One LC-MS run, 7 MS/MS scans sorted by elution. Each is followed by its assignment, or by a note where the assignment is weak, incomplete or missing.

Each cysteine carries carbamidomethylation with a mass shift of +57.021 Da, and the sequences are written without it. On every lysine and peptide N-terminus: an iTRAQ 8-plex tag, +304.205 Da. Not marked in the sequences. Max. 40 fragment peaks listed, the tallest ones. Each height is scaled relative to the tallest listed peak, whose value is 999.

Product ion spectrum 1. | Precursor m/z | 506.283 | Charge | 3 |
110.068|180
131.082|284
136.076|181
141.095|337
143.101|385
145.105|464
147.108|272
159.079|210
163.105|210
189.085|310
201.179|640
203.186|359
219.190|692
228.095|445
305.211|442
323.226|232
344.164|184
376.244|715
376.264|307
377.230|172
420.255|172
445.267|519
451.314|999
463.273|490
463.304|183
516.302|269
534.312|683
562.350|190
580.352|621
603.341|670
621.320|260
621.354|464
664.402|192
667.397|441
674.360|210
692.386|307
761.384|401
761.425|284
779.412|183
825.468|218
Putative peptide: ASASASASEK
Probability correct: 0.99
PTMs: only the fixed ones
Formula: C49[13C]14H109N17[15N]2O23
Observed mass: 1515.827 Da
Annotation: {"y1 +K": 451.31, "y2 +E": 580.35, "y3 +S": 667.40, "y5 +SA": 825.47, "b1 +A": 376.24, "b2 +S": 463.27, "b3 +A": 534.31, "b4 +S": 621.35, "b5 +A": 692.39, "b6 +S": 779.41, "y2-H2O": 562.35, "b2-H2O": 445.27, "b3-H2O": 516.30, "b4-H2O": 603.34, "b5-H2O": 674.36, "b6-H2O": 761.43, "cleaved tag": 305.21}

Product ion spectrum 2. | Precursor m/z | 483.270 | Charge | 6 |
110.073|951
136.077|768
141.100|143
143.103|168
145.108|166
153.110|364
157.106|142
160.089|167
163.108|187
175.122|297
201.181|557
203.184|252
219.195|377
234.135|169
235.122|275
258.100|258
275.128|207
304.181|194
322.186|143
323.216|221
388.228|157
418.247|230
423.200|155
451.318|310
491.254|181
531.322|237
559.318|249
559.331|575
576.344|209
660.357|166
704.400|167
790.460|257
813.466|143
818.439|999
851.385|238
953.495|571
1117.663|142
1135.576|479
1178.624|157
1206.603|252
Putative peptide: RDQNYPGAIAIHHPNVAEKR
Probability correct: 0.90
PTMs: only the fixed ones
Formula: C113[13C]14H204N40[15N]2O35
Observed mass: 2893.576 Da
Annotation: {"y1 +R": 175.12, "y7": 1117.66, "y7^2": 559.33, "b2 +RD": 576.34, "b3 +Q": 704.40, "b4 +N": 818.44, "b5^2 +Y": 491.25, "b7 +PG": 1135.58, "b8 +A": 1206.60, "b9^2 +I": 660.36, "y4-NH3": 790.46, "b2-NH3": 559.32, "a8": 1178.62, "AIH internal": 322.19, "imm(H)": 110.07, "imm(Y)": 136.08}

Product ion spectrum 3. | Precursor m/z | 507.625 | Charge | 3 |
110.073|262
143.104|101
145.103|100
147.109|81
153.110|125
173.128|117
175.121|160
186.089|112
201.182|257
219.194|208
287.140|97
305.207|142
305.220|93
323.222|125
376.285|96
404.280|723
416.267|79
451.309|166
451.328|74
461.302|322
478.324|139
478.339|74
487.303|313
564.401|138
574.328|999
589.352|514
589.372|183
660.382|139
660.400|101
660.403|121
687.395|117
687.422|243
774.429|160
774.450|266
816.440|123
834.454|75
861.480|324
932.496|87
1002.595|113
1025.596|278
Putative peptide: VGQASSLSAQIR
Probability correct: 0.99
PTMs: only the fixed ones
Formula: C57[13C]7H113N20[15N]O21
Observed mass: 1519.853 Da
Annotation: {"y1 +R": 175.12, "y3 +QI": 416.27, "y4 +A": 487.30, "y5 +S": 574.33, "y6 +L": 687.42, "y7 +S": 774.45, "y8 +S": 861.48, "b1 +V": 404.28, "b2 +G": 461.30, "b3 +Q": 589.35, "b4 +A": 660.40, "b6 +SS": 834.45, "b6-H2O": 816.44, "a1": 376.29, "GQ internal": 186.09}

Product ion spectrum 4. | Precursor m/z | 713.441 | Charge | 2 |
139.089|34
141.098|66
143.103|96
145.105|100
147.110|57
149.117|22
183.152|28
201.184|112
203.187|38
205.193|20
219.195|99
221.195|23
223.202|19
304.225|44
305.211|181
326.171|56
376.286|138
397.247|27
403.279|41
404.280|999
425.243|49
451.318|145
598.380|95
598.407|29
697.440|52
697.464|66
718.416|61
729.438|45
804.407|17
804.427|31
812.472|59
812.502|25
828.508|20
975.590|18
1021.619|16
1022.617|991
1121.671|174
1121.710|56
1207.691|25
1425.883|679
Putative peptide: VPIDVFK
Probability correct: 0.95
PTMs: only the fixed ones
Formula: C54[13C]14H112N14[15N]2O16
Observed mass: 1424.867 Da
Annotation: {"y1 +K": 451.32, "y2 +F": 598.38, "y3 +V": 697.46, "y4 +D": 812.47, "y6 +PI": 1022.62, "b1 +V": 404.28, "b4 +PID": 729.44, "b5 +V": 828.51, "b6 +F": 975.59, "a1": 376.29, "precursor": 1425.88, "PID internal": 326.17, "cleaved tag": 305.21}

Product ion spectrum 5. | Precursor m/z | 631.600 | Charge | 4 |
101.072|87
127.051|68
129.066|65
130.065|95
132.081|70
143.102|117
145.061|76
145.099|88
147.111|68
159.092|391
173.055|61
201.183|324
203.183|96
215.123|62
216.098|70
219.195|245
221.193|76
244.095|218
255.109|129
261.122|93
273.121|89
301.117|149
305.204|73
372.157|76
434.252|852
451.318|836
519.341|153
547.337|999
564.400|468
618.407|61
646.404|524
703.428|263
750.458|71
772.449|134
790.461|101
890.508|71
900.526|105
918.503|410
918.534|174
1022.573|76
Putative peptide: ELVGSQIAGDQVANSWIK
Probability correct: 0.99
PTMs: only the fixed ones
Formula: C98[13C]14H183N29[15N]2O34
Observed mass: 2522.371 Da
Annotation: {"y1 +K": 451.32, "y2 +I": 564.40, "y6": 1022.57, "b1 +E": 434.25, "b2 +L": 547.34, "b3 +V": 646.40, "b4 +G": 703.43, "b5 +S": 790.46, "b6 +Q": 918.53, "b5-H2O": 772.45, "a2": 519.34, "a3": 618.41, "AG-CO internal": 101.07, "GS-H2O internal": 127.05, "AG internal": 129.07, "GS internal": 145.06, "GD internal": 173.06, "SQ internal": 216.10, "imm(W)": 159.09}

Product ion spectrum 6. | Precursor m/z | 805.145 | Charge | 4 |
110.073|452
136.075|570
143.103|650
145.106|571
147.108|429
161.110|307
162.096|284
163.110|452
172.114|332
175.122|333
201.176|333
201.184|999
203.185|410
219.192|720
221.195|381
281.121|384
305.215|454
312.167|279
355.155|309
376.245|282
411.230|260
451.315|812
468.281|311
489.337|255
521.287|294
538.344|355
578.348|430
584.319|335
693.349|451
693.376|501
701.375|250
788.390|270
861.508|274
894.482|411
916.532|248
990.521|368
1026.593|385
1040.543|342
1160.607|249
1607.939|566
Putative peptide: SSVDIQPEWNM(+15.99)HDQIPFSTFSK
Probability correct: 0.60
Observed mass: 3216.551 Da
Annotation: {"y1 +K": 451.32, "y2 +S": 538.34, "b3 +SSV": 578.35, "b4 +D": 693.38, "b8": 1160.61, "imm(H)": 110.07}

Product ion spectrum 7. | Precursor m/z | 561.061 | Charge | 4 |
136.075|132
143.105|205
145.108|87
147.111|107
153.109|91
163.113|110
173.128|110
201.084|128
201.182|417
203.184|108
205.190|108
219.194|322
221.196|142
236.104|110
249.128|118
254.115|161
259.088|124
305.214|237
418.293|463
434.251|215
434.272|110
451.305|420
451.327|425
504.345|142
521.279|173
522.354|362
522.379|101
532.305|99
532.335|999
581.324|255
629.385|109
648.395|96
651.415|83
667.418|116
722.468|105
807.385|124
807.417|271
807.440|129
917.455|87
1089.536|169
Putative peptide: LNPMAEEFVPSSLAK
Probability correct: 0.99
PTMs: only the fixed ones
Formula: C87[13C]14H165N23[15N]2O29S
Observed mass: 2240.215 Da
Annotation: {"y2 +AK": 522.35, "y4 +SL": 722.47, "b1 +L": 418.29, "b2 +N": 532.34, "b3 +P": 629.39, "b7": 1089.54, "a2": 504.35}

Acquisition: The sample was prepared from Arachis hypogaea. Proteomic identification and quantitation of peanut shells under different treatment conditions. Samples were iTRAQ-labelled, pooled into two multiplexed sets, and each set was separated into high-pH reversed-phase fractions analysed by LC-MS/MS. Experimental condition: run type: fraction series; material: shell; extract: high-pH reversed-phase peptide fraction; itraq channels: mixed treatment conditions. Proteolysis was carried out with trypsin. Recorded on TripleTOF 5600.